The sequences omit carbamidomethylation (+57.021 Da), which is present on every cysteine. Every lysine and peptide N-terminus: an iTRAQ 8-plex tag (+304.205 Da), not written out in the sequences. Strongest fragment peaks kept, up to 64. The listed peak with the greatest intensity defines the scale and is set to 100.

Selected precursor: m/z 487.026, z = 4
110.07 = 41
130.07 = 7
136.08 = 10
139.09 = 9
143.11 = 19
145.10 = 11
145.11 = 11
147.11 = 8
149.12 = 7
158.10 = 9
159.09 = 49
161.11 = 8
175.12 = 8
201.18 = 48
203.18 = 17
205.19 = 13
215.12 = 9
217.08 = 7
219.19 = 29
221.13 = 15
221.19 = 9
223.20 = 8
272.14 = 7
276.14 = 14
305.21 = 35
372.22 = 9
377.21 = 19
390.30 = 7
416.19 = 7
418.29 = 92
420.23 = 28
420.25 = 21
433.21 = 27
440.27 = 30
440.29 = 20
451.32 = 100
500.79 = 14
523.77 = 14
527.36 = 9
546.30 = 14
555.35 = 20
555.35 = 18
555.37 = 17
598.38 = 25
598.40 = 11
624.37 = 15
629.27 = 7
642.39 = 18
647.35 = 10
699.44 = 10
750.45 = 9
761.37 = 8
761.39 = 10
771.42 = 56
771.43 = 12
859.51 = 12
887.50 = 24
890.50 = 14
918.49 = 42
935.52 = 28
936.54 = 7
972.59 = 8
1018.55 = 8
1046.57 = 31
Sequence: LHSEFQLSTFK
Confidence: almost certain
Modified residues: only the fixed ones | Theoretical neutral mass: 1944.0930 Da | Cleavages seen: 9 of 10 | Stretches of unproven order: L7-S8
Fragment ions:
- y1+, 451.32
- y2+, 598.38
- y3+, 699.44
- b1+, 418.29
- b2+, 555.35
- b3+, 642.39
- b4+, 771.43
- b5+, 918.49
- b6+, 1046.57
- b3-H2O+, 624.37
- b4-H2O++, 377.21
- a1+, 390.30
- a2+, 527.36
- a5+, 890.50
- imm H, 110.07
- tag ion, 305.21

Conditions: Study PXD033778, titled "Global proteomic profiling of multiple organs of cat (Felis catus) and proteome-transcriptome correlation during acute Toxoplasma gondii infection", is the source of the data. The specimen is from Felis catus. Sample conditions: time: 7 days post-infection. The protein sample was treated with trypsin for digestion. Instrument: TripleTOF 5600.